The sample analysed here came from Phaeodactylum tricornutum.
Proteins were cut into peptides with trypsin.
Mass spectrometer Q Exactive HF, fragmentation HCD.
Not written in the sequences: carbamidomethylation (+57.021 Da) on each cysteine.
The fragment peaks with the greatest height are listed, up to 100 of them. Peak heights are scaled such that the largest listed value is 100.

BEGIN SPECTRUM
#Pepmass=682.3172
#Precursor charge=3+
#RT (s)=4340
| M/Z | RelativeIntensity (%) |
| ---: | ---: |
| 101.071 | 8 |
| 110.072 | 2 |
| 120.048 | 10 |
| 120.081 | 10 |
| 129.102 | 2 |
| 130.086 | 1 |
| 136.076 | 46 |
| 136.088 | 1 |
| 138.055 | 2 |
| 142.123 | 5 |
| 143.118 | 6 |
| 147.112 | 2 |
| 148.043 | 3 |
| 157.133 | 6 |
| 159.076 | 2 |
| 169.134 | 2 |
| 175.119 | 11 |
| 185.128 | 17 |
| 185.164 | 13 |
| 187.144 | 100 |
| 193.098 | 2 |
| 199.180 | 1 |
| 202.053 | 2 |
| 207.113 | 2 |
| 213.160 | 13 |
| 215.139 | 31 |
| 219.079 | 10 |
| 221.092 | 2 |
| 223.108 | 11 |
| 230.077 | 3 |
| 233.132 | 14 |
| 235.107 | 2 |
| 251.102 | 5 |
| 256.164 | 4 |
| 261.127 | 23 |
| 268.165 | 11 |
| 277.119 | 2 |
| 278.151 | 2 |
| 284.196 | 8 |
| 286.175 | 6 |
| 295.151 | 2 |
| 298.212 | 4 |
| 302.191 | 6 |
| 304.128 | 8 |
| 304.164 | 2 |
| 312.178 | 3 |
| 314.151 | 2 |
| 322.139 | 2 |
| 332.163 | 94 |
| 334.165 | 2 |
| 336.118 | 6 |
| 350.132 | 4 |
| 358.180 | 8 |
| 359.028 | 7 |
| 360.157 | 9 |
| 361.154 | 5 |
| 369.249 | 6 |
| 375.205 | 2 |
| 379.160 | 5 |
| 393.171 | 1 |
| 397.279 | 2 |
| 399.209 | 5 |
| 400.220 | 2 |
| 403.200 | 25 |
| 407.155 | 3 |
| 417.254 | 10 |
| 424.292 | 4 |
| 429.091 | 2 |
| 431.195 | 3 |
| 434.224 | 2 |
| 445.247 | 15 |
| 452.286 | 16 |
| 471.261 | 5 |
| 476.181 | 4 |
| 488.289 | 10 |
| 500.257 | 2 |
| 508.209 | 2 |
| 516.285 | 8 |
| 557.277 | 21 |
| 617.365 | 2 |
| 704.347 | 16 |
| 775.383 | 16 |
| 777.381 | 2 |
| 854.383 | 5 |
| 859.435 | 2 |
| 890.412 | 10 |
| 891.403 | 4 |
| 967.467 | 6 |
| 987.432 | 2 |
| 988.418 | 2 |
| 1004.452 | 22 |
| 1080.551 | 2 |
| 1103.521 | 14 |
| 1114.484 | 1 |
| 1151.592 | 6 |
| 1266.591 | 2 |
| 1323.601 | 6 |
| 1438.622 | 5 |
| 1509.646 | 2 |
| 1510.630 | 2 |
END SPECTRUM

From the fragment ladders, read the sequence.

The precursor has m/z 682.3172 and charge 3+, which gives a neutral mass of 2043.930 Da.

y series from the C-terminal end, starting value H2O + H+ (19.018):
y1 175.119: +156.101 = R
y2 312.178: +137.059 = H
y3 399.209: +87.031 = S
y4 500.257: +101.048 = T
y5 557.277: +57.020 = G
y6 704.347: +147.070 = F
y7 775.383: +71.036 = A
y8 890.412: +115.029 = D
y9 1004.452: +114.040 = N
y10 1103.521: +99.069 = V
y11 1266.591: +163.070 = Y
y12 1323.601: +57.010 = G
y13 1438.622: +115.021 = D
Last y -> MH+ (whole peptide): 606.32 = a stretch that the mass alone does not identify

b series read N-terminus first; origin at a proton (1.007):
b2 215.139: +214.132 = a gap, perhaps L/I + T
b3 286.175: +71.036 = A

From b 286.175, y 1438.622 and the neutral mass: 321.15 = a stretch that the mass alone does not identify

Reading, N- to C-terminus: <214.132>A<321.15>DGYVNDAFGTSHR (unresolved stretches are given as masses).

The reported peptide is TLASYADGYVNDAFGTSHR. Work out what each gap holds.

- TL: calculated 214.132, observed 214.132
- SYA: calculated 321.132, observed 321.15
Whole peptide: calculated 2043.929 Da, measured 2043.930.

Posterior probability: 0.99
Fragment annotation: immonium H 110.072 | immonium F 120.081 | immonium Y 136.076 | internal LA-CO 157.133 | internal AS 159.076 | y1+ 175.119 | internal LA 185.128 | a2+ 187.144 | internal GY-CO 193.098 | internal YA-CO 207.113 | b2+ 215.139 | internal GY 221.092 | internal SY-CO 223.108 | internal ND 230.077 | internal YA 235.107 | internal SY 251.102 | b3-H2O+ 268.165 | b3+ 286.175 | y2-NH3+ 295.151 | internal ASY-H2O 304.128 | y2+ 312.178 | internal ASY 322.139 | internal DGY 336.118 | internal YAD 350.132 | y3+ 399.209 | internal YADG 407.155 | y4+ 500.257 | y5+ 557.277 | y6+ 704.347 | y7+ 775.383 | y8+ 890.412 | y9-NH3+ 987.432 | y9+ 1004.452 | y10+ 1103.521 | y11+ 1266.591 | y12+ 1323.601 | y13+ 1438.622